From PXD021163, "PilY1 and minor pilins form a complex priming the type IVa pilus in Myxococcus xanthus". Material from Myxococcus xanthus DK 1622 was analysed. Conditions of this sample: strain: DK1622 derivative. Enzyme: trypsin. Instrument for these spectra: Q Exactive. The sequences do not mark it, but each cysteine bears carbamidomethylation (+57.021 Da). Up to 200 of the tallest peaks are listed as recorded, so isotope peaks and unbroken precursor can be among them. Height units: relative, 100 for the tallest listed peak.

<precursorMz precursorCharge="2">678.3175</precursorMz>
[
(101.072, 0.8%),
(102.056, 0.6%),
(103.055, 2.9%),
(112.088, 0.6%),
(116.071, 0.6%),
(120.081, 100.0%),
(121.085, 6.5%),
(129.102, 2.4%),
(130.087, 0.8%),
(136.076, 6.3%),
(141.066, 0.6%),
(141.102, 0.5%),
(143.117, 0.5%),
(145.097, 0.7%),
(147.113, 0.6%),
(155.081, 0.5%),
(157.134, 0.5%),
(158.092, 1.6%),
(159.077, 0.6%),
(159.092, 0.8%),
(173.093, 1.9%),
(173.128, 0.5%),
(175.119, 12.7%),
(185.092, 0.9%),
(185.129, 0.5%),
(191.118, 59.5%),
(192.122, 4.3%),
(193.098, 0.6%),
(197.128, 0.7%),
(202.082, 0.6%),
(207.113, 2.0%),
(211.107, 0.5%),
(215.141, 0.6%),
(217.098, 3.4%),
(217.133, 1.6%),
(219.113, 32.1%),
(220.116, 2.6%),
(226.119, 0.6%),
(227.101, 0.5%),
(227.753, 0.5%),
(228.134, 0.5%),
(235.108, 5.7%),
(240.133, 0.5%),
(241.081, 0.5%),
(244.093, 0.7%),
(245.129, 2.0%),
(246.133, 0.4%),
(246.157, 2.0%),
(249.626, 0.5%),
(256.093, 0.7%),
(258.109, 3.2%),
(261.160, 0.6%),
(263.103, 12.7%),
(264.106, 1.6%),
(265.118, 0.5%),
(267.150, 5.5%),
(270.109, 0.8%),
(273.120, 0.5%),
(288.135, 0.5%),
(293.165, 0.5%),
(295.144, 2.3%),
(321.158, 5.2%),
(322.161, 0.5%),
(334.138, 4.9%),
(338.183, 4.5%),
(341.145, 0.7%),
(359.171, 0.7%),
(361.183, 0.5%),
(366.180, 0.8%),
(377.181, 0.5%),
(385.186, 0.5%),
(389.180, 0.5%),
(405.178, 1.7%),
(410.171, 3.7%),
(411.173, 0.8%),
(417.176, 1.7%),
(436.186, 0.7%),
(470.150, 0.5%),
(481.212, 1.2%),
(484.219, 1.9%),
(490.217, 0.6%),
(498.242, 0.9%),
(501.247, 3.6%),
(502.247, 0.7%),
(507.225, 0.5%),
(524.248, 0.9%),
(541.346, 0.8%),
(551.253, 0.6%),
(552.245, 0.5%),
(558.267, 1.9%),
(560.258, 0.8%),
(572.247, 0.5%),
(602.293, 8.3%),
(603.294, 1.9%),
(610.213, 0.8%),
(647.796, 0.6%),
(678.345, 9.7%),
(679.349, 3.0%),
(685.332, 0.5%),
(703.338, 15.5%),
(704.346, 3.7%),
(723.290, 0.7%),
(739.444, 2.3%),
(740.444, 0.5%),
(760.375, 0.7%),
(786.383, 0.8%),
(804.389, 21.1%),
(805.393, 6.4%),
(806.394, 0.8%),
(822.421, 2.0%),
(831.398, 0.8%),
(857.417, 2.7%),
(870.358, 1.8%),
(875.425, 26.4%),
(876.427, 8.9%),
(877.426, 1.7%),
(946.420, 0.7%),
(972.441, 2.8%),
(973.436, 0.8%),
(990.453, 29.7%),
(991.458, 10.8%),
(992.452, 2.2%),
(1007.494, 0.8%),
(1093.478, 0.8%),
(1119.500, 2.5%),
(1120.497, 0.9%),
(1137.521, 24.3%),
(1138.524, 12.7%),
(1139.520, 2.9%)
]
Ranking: {"AFFDATTTYYR": "99%"}
Mods: none; Formula: C64H86N14O19; Mass error: +0.8 ppm; Matched intensity: 85%; Bonds covered: 9 of 10; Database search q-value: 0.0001; From protein: Uncharacterized protein (MXAN_0735, Q1DEC2); Position in protein: 364-374; Organism: Myxococcus xanthus; Residues the ladder does not order: A1-F2
Labelled peaks:
m/z 112.09: immonium R-NH3
m/z 120.08: immonium F
m/z 121.09: immonium F iso1
m/z 136.08: immonium Y
m/z 145.10: internal-AT-CO
m/z 155.08: internal-AT-H2O
m/z 158.09: y1-NH3
m/z 173.09: internal-AT
m/z 175.12: y1
m/z 191.12: a2
m/z 192.12: a2 iso1
m/z 219.11: b2
m/z 220.12: b2 iso1
m/z 235.11: internal-FD-CO
m/z 263.10: internal-FD
m/z 264.11: internal-FD iso1
m/z 265.12: internal-TY
m/z 267.15: internal-FF-CO
m/z 295.14: internal-FF
m/z 321.16: y2-NH3
m/z 322.16: y2-NH3 iso1
m/z 334.14: internal-FDA
m/z 338.18: y2
m/z 366.18: b3
m/z 410.17: internal-FFD
m/z 411.17: internal-FFD iso1
m/z 481.21: b4
m/z 484.22: y3-NH3
m/z 501.25: y3
m/z 502.25: y3 iso1
m/z 524.25: a5
m/z 552.25: b5
m/z 560.26: y9-H2O++
m/z 602.29: y4
m/z 603.29: y4 iso1
m/z 685.33: y5-H2O
m/z 703.34: y5
m/z 704.35: y5 iso1
m/z 786.38: y6-H2O
m/z 804.39: y6
m/z 805.39: y6 iso1
m/z 806.39: y6 iso2
m/z 857.42: y7-H2O
m/z 875.43: y7
m/z 876.43: y7 iso1
m/z 877.43: y7 iso2
m/z 972.44: y8-H2O
m/z 973.44: y8-H2O iso1
m/z 990.45: y8
m/z 991.46: y8 iso1
m/z 1137.52: y9
m/z 1138.52: y9 iso1
m/z 1139.52: y9 iso2